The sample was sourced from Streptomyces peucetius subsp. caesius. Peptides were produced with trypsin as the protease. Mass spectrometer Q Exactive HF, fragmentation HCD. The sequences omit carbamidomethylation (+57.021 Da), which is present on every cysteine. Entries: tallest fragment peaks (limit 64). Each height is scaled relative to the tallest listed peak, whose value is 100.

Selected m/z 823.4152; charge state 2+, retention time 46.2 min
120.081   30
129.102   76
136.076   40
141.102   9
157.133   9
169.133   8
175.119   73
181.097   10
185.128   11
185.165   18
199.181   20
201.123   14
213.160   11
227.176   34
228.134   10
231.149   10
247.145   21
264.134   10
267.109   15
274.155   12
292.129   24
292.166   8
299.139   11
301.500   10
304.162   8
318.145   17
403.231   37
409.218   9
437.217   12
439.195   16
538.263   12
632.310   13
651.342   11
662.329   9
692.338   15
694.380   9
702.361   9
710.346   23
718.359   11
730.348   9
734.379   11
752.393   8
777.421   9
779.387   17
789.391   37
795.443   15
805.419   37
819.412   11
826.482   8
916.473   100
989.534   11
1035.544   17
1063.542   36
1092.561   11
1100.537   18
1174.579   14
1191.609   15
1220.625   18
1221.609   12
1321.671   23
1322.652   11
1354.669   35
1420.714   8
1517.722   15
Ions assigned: 175.119 y1; 403.231 y3; 819.412 y7; 916.473 y8; 1063.542 y9; 1191.609 y10; 1354.669 y11; 1517.722 y12; 292.166 b2; 730.348 b5; 1174.579 y10-NH3; 274.155 b2-H2O; 437.217 b3-H2O; 702.361 a5; 439.195 YQF internal; 120.081 imm F; 136.076 imm Y
Putative peptide: KYYQFPSTLDIDR
Confidence: secure, 99%
Alternative assignments: none close
Modified residues: none
Elemental formula: C76H112N18O23
Monoisotopic mass: 1644.8148 Da
Error: +0.7 ppm